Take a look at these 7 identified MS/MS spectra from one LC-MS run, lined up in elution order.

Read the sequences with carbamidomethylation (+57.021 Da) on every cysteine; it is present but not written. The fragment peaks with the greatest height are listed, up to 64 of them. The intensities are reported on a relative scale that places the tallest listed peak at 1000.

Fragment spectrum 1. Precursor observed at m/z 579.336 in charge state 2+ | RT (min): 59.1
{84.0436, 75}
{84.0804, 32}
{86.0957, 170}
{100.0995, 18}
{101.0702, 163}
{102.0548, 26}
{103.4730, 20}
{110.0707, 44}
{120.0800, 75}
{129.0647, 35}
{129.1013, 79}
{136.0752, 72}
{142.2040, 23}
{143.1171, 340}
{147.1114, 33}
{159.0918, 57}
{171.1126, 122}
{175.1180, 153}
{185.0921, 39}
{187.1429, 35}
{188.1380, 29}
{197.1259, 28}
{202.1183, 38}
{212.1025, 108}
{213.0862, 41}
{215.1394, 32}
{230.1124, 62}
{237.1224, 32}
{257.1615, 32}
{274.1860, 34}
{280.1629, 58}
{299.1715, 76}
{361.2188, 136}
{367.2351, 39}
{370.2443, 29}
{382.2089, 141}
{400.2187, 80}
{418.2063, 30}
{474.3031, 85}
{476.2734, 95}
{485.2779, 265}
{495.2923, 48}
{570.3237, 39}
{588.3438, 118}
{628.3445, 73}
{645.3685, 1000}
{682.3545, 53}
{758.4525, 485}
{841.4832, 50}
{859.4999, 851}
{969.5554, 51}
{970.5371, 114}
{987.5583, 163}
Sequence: GLQTLGNLSVR
Match probability: 99%
What each peak is: imm Q-NH3 84.0436 | imm L/I 86.0957 | imm Q 101.0702 | a2 143.1171 | b2 171.1126 | y1 175.1180 | TL-CO internal 187.1429 | QT-CO internal 202.1183 | QT-H2O internal 212.1025 | TL internal 215.1394 | QT internal 230.1124 | y2-NH3 257.1615 | y2 274.1860 | b3 299.1715 | y3 361.2188 | b4-H2O 382.2089 | b4 400.2187 | y4 474.3031 | y9-H2O^2+ 485.2779 | b5-H2O 495.2923 | b6 570.3237 | y5 588.3438 | y6-NH3 628.3445 | y6 645.3685 | y7 758.4525 | y8-H2O 841.4832 | y8 859.4999 | y9-H2O 969.5554 | y9-NH3 970.5371 | y9 987.5583

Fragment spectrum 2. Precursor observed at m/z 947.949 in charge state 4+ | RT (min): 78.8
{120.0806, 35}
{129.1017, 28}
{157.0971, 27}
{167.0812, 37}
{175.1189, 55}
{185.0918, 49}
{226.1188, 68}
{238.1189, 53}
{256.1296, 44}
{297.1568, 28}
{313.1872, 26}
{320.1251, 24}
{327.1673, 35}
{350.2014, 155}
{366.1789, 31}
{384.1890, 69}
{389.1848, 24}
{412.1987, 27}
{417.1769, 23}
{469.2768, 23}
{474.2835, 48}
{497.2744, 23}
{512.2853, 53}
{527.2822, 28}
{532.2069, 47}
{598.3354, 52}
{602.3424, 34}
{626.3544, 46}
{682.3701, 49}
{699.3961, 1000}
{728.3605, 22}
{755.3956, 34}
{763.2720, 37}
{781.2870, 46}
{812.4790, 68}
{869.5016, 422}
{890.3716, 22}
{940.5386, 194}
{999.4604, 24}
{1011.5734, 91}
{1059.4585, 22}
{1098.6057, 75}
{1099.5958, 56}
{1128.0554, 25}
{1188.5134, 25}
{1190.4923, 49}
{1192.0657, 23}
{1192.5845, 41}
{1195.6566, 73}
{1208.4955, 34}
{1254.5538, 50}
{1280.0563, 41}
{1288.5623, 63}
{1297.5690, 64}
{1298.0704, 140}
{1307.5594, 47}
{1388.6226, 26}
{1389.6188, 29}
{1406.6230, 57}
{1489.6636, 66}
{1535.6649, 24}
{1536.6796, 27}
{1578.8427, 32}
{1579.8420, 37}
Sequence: ETGFDCAPSKDVVEEDSSEKPAGASPSAAGIPQWLR
Match probability: 90%
What each peak is: imm F 120.0806 | PS-CO internal 157.0971 | PS-H2O internal 167.0812 | y1 175.1189 | PS internal 185.0918 | PQ internal 226.1188 | APS-H2O internal 238.1189 | APS internal 256.1296 | PAGA internal 297.1568 | PSK internal 313.1872 | GFD internal 320.1251 | PSAA internal 327.1673 | y5^2+ 350.2014 | PAGAS internal 384.1890 | PQW internal 412.1987 | b4-H2O 417.1769 | y3 474.2835 | PSAAGI internal 497.2744 | PSKDV internal 527.2822 | b5-H2O 532.2069 | y11^2+ 598.3354 | y4 602.3424 | PSKDVV internal 626.3544 | y5-NH3 682.3701 | y5 699.3961 | b7-H2O 763.2720 | b7 781.2870 | y6 812.4790 | y7 869.5016 | b16^2+ 890.3716 | y8 940.5386 | y9 1011.5734 | y10 1098.6057 | b11-H2O 1190.4923 | y11 1195.6566 | b11 1208.4955 | b25-H2O^2+ 1288.5623 | b25^2+ 1297.5690 | b25^2+ isotope 1298.0704 | b12 1307.5594 | b13-H2O 1388.6226 | b27^2+ 1389.6188 | b13 1406.6230 | b14 1535.6649 | b31-H2O^2+ 1536.6796 | y16 1578.8427 | y16 isotope 1579.8420

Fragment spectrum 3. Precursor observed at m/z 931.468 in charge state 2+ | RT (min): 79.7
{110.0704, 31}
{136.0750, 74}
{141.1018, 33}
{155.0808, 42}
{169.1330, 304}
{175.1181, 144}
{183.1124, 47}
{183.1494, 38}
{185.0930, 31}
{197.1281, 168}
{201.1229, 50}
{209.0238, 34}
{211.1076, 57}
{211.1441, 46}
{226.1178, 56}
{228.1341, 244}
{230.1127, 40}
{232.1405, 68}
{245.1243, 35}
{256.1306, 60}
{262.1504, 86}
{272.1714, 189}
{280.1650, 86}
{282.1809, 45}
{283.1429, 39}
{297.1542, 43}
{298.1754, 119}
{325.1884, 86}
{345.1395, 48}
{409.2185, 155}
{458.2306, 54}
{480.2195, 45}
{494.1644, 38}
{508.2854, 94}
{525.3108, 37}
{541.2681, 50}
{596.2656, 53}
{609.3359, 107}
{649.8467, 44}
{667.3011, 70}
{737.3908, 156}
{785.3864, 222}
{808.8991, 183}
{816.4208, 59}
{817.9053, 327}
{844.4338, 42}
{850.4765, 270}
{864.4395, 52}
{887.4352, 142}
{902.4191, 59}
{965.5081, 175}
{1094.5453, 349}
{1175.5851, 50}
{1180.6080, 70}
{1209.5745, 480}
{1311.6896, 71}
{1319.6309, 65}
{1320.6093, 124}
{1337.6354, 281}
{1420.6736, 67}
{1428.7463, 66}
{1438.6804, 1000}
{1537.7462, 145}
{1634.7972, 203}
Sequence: LNPVTQDEDLQTVFSR
Match probability: 99%
What each peak is: PV-CO internal 169.1330 | y1 175.1181 | VT-H2O internal 183.1124 | PV internal 197.1281 | VT internal 201.1229 | b2-NH3 211.1076 | b2 228.1341 | TQ internal 230.1127 | y2-NH3 245.1243 | y2 262.1504 | PVT-H2O internal 280.1650 | PVT internal 298.1754 | b3 325.1884 | TQD internal 345.1395 | y3 409.2185 | y4 508.2854 | y5 609.3359 | y6 737.3908 | y14-H2O^2+ 808.8991 | y14^2+ 817.9053 | y7 850.4765 | y8 965.5081 | y9 1094.5453 | y10 1209.5745 | y11-H2O 1319.6309 | y11-NH3 1320.6093 | y11 1337.6354 | y12-H2O 1420.6736 | y12 1438.6804 | y13 1537.7462 | y14 1634.7972

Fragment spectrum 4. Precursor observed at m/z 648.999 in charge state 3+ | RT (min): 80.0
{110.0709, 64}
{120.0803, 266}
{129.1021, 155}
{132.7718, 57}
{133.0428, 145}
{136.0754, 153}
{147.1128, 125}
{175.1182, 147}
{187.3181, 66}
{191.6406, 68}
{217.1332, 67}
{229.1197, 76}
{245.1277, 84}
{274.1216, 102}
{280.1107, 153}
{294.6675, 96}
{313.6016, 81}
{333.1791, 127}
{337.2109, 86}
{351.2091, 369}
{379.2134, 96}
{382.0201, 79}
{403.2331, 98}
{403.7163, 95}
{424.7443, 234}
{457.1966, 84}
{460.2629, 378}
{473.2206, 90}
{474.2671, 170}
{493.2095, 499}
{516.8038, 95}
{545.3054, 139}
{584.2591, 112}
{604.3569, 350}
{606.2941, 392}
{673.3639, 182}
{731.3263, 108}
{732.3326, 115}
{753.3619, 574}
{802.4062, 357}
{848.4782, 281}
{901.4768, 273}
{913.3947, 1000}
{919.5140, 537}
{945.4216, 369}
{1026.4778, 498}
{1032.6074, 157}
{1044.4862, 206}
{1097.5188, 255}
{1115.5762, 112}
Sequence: KPHGALPFALCFICGEK
Match probability: 99%
What each peak is: imm H 110.0709 | imm F 120.0803 | y1-H2O 129.1021 | imm C(cam) 133.0428 | y1 147.1128 | PF-CO internal 217.1332 | PF internal 245.1277 | LC internal 274.1216 | y3 333.1791 | b7^2+ 351.2091 | b8^2+ 424.7443 | y7^2+ 457.1966 | b9^2+ 460.2629 | y4 493.2095 | b10^2+ 516.8038 | b6 604.3569 | y5 606.2941 | y6 753.3619 | b8 848.4782 | y7 913.3947 | b9 919.5140 | y8 1026.4778 | b10 1032.6074 | y9 1097.5188

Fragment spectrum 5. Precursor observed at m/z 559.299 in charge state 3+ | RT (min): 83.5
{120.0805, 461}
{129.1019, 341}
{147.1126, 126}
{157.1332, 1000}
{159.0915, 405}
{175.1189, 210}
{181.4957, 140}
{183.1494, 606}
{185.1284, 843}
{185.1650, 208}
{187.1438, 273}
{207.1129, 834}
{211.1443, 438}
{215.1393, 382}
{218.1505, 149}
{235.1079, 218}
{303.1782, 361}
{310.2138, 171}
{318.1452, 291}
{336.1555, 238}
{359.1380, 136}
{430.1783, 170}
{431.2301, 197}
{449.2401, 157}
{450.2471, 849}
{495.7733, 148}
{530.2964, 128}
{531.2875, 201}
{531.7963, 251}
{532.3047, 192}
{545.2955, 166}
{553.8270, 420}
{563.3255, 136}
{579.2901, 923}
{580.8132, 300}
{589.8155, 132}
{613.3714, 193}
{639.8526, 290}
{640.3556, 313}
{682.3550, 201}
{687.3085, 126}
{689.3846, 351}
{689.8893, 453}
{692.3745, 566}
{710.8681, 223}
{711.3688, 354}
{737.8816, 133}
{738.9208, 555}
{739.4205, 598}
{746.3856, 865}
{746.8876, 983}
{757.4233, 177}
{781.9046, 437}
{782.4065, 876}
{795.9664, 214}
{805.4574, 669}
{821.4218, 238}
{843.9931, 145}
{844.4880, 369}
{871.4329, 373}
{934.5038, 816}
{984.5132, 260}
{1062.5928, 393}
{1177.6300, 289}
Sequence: LAAGWDKELLEFGAR
Match probability: 99%
What each peak is: imm F 120.0805 | a2 157.1332 | imm W 159.0915 | y1 175.1189 | b2 185.1284 | y3 303.1782 | GWD internal 359.1380 | y4 450.2471 | y9^2+ 531.7963 | y5 579.2901 | y11^2+ 682.3550 | y6 692.3745 | y12^2+ 710.8681 | y12^2+ isotope 711.3688 | y13^2+ 746.3856 | y13^2+ isotope 746.8876 | y14^2+ 781.9046 | y7 805.4574 | b8 871.4329 | y8 934.5038 | b9 984.5132 | y9 1062.5928 | y10 1177.6300

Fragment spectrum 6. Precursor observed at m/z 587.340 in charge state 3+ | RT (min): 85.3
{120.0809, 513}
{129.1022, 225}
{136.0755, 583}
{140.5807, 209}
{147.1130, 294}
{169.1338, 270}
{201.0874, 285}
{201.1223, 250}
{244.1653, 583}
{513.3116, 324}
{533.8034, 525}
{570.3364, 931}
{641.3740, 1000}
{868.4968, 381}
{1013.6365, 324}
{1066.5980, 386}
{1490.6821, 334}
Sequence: EALLAPVPTGAVAGPLAGR
Match probability: 90%
What each peak is: b2 201.0874 | y5 513.3116 | y12^2+ 533.8034 | y6 570.3364 | y7 641.3740 | y10 868.4968 | y12 1066.5980

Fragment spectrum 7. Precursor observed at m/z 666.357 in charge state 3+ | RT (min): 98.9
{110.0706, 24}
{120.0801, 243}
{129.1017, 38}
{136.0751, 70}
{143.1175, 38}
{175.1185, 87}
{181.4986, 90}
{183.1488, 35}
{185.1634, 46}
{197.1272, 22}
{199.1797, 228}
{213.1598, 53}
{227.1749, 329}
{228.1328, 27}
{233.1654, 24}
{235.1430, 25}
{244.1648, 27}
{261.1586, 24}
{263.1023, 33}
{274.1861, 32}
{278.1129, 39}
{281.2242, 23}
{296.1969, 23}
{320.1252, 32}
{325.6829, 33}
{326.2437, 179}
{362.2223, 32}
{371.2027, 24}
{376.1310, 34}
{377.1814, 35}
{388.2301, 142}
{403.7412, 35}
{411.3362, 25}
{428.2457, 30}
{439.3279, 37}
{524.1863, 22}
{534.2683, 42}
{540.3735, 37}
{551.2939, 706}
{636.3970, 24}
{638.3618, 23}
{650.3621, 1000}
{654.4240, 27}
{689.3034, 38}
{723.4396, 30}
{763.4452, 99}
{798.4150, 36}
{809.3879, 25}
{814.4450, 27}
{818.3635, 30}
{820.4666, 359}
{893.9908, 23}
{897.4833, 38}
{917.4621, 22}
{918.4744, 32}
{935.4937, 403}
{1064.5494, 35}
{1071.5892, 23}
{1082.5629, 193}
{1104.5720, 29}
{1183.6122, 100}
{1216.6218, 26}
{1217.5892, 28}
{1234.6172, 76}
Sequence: LLVLTNCTFDGIVYNVR
Match probability: 99%
What each peak is: imm F 120.0801 | imm Y 136.0751 | y1 175.1185 | LV-CO internal 185.1634 | a2 199.1797 | LV internal 213.1598 | b2 227.1749 | FD internal 263.1023 | y2 274.1861 | YN internal 278.1129 | FDG internal 320.1252 | y5^2+ 325.6829 | b3 326.2437 | y3-NH3 371.2027 | TNC internal 376.1310 | VYN internal 377.1814 | y3 388.2301 | b4 439.3279 | y4-NH3 534.2683 | b5 540.3735 | y4 551.2939 | y5 650.3621 | b6 654.4240 | y6 763.4452 | b7 814.4450 | y7 820.4666 | b8-H2O 897.4833 | y8-NH3 918.4744 | y8 935.4937 | y9-H2O 1064.5494 | y9 1082.5629 | y10 1183.6122 | b11-NH3 1217.5892 | b11 1234.6172

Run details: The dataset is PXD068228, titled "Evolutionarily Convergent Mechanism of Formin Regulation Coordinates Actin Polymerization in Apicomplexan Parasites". Source species: Toxoplasma gondii ME49. Recorded for this sample: strain: ME49; extract: in-gel tryptic digest. The digesting enzyme was trypsin. The peptides were measured on Orbitrap Eclipse.